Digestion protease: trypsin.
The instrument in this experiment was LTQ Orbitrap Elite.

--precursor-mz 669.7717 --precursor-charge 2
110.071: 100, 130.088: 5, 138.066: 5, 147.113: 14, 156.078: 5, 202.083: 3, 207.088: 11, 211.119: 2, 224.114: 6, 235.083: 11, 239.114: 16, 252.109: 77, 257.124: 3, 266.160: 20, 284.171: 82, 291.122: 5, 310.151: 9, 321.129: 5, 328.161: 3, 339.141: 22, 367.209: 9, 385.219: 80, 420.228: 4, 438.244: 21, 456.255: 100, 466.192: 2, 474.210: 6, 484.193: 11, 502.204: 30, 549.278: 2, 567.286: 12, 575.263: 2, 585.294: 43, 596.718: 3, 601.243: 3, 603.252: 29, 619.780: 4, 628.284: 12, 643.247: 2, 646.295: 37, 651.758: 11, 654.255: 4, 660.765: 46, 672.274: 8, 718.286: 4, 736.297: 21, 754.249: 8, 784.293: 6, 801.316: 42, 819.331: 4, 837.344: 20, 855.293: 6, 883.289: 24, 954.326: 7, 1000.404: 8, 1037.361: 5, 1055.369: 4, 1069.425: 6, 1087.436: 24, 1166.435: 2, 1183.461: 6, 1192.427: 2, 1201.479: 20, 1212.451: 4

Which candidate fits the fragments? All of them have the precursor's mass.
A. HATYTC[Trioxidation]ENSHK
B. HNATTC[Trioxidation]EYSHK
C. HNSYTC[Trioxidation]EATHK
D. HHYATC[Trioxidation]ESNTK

C.

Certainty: 90%
Annotation: 110.071 (imm H), 130.088 (y1-NH3+), 147.113 (y1+), 202.083 (internal-NS), 211.119 (internal-TH-CO), 224.114 (a2+), 235.083 (b2-NH3+), 239.114 (internal-TH), 252.109 (b2+), 266.160 (y2-H2O+), 284.171 (y2+), 310.151 (internal-ATH), 321.129 (b3-H2O+), 339.141 (b3+), 367.209 (y3-H2O+), 385.219 (y3+), 438.244 (y4-H2O+), 456.255 (y4+), 466.192 (internal-NSYT), 474.210 (a4+), 484.193 (b4-H2O+), 502.204 (b4+), 567.286 (y5-H2O+), 585.294 (y5+), 596.718 (b10++), 601.243 (y10++), 603.252 (b5+), 660.765 (precursor-H2O++), 718.286 (y6-H2O+), 736.297 (y6+), 754.249 (b6+), 819.331 (y7-H2O+), 837.344 (y7+), 855.293 (a7+), 883.289 (b7+), 954.326 (b8+), 1000.404 (y8+), 1037.361 (b9-H2O+), 1055.369 (b9+), 1069.425 (y9-H2O+), 1087.436 (y9+), 1183.461 (y10-H2O+), 1192.427 (b10+), 1201.479 (y10+)